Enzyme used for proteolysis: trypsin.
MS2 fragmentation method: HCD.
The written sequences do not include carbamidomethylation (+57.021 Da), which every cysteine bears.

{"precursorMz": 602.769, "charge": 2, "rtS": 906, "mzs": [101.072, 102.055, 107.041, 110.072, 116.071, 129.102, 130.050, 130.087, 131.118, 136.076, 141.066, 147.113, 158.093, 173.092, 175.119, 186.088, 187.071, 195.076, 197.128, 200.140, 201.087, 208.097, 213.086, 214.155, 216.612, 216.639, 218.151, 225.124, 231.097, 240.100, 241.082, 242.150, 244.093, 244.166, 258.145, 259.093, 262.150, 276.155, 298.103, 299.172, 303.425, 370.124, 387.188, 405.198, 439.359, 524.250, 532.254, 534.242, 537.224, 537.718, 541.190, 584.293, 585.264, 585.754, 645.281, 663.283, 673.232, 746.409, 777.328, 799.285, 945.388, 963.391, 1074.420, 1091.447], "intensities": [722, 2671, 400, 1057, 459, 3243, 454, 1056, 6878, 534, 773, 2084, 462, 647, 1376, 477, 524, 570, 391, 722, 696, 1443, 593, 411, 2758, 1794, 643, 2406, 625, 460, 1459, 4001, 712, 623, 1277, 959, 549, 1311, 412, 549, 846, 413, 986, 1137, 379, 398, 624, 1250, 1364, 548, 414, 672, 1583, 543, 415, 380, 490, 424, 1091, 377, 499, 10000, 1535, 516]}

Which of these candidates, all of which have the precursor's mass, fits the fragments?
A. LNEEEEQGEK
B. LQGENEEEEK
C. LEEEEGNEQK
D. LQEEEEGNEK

B fits best. Series b and y, matched ions: 3 for A, 10 for B, 2 for C and 5 for D.

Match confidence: 99%
Fragment matches: y1 (147.113); y2 (276.155); y3 (405.198); y4 (534.242); y5 (663.283); y6 (777.328); y8 (963.391); y9 (1091.447); b2 (242.150); b3 (299.172); y1-H2O (129.102); y1-NH3 (130.087); y2-H2O (258.145); y3-H2O (387.188); y8-H2O (945.388); y9-NH3 (1074.420); y9-H2O 2+ (537.224); y9-NH3 2+ (537.718); b2-NH3 (225.124); b5-H2O (524.250); a2 (214.155); int. QG-CO (158.093); int. QG (186.088); int. GE (187.071); int. EE-CO (231.097); int. EE-H2O (241.082); int. EN (244.093); int. EE (259.093); imm(Q) (101.072); imm(E) (102.055)